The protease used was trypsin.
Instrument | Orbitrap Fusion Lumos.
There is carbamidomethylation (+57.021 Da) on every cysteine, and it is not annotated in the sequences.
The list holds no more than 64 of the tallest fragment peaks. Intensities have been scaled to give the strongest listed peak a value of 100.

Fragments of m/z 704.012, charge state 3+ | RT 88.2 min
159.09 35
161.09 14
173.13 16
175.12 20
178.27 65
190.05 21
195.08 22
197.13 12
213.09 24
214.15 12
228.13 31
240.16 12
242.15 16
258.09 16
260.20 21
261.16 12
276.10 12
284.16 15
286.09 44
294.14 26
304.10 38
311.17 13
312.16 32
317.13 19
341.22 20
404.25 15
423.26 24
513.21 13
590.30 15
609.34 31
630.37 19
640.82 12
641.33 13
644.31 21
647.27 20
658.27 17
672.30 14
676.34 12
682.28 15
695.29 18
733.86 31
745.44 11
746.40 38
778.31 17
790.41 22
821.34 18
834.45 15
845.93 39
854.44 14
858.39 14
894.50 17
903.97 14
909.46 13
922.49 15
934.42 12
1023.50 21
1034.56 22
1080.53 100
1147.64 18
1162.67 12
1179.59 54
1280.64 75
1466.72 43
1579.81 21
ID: (ac)-TCVQLWTVGNYHWYLK
Conf.: moderate
Also possible: -
Precursor neutral mass: 2109.014 Da
Identified fragments: {"159.09": "immonium W", "214.15": "int QL-CO", "228.13": "int VQ", "242.15": "int QL", "260.20": "y2", "276.10": "a2", "286.09": "b2-H2O", "304.10": "b2", "341.22": "int VQL", "423.26": "y3", "513.21": "b4-H2O", "590.30": "y9^2", "609.34": "y4", "640.82": "y10^2", "641.33": "y10^2+i", "644.31": "b5", "733.86": "y11^2", "746.40": "y5", "790.41": "y12^2", "845.93": "y13-NH3^2", "854.44": "y13^2", "903.97": "y14^2", "909.46": "y6", "1023.50": "y7", "1080.53": "y8", "1179.59": "y9", "1280.64": "y10", "1466.72": "y11", "1579.81": "y12"}